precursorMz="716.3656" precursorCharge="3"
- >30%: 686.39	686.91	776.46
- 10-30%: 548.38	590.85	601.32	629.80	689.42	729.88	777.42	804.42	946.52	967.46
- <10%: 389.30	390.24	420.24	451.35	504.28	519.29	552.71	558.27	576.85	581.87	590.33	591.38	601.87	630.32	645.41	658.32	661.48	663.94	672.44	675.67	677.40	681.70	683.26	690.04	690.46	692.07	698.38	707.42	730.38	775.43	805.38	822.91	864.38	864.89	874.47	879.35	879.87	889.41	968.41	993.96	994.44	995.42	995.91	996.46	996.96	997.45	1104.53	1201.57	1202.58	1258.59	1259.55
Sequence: [TMTpro]-DVAADLGPHYDWIGTGR 99%
Monoisotopic mass: 2146.0768 Da; Precursor mass error: -0.9 ppm; Cleavages seen: 13 of 16; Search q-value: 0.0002; Protein's organism: Streptomyces formicae; Measured neutral mass: 2146.075 Da; Residues the ladder does not order: G14-R17
Annotation: 390.24 y(4) | 420.24 b(1) | 519.29 b(2) | 590.33 b(3) | 590.85 b(9)²⁺ | 601.32 y(10)²⁺ | 629.80 y(11)²⁺ | 661.48 b(4) | 686.39 y(12)²⁺ | 689.42 y(6) | 729.88 b(11)²⁺ | 776.46 b(5) | 777.42 b(5) isotope | 804.42 y(7) | 805.38 y(7) isotope | 822.91 b(12)²⁺ | 889.41 b(6) | 946.52 b(7) | 967.46 y(8) | 968.41 y(8) isotope | 1104.53 y(9) | 1201.57 y(10) | 1202.58 y(10) isotope | 1258.59 y(11) | 1259.55 y(11) isotope

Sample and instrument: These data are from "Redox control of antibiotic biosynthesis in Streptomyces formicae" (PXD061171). Sampled organism(s): Streptomyces formicae. The sample: material: whole-cell biomass; medium: SFM agar; time: 5 days growth. Digestion enzyme: trypsin. Mass spectrometer Orbitrap Eclipse, fragmentation CID. Low-resolution MS/MS; allow 0.5 m/z on fragment masses.